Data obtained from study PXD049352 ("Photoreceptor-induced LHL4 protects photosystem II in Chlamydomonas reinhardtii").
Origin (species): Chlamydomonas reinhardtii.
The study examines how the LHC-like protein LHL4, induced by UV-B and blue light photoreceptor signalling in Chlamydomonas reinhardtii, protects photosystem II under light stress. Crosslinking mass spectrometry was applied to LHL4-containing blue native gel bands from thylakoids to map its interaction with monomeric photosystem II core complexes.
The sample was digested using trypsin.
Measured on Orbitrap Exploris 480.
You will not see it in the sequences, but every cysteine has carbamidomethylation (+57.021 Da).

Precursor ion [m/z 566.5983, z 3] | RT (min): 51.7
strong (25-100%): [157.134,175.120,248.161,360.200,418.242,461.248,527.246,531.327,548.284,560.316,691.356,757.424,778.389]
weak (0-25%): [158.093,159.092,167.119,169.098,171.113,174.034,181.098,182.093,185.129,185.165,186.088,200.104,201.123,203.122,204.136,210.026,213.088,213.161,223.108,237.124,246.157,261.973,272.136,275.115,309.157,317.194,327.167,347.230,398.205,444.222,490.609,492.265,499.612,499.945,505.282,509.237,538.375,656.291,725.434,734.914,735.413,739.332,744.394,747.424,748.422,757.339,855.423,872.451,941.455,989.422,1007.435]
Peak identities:
- 175.120: y1
- 360.200: y3
- 461.248: y4
- 560.316: y5
- 691.356: y6
- 778.389: y7
- 941.455: y8
- 327.167: b3
- 398.205: b4
- 527.246: b5
- 656.291: b6
- 757.339: b7
- 1007.435: b9
- 158.093: y1-17
- 272.136: y2-17
- 444.222: y4-17
- 181.098: b2-18
- 309.157: b3-18
- 509.237: b5-18
- 739.332: b7-18
- 989.422: b9-18
- 171.113: a2
- 186.088: internal-AN
- 200.104: internal-QA
- 201.123: internal-VT
Candidates, best first:
1. PTQAEETYSMVTANR, 99%
Chemical formula: C70H112N20O27S; Calculated monoisotopic mass: 1696.7726 Da; Intensity explained: 46%; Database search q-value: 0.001; From protein: Photosystem II D2 protein (psbD, P06007); Precursor neutral mass: 1696.773 Da; Termini: one end was not made by the enzyme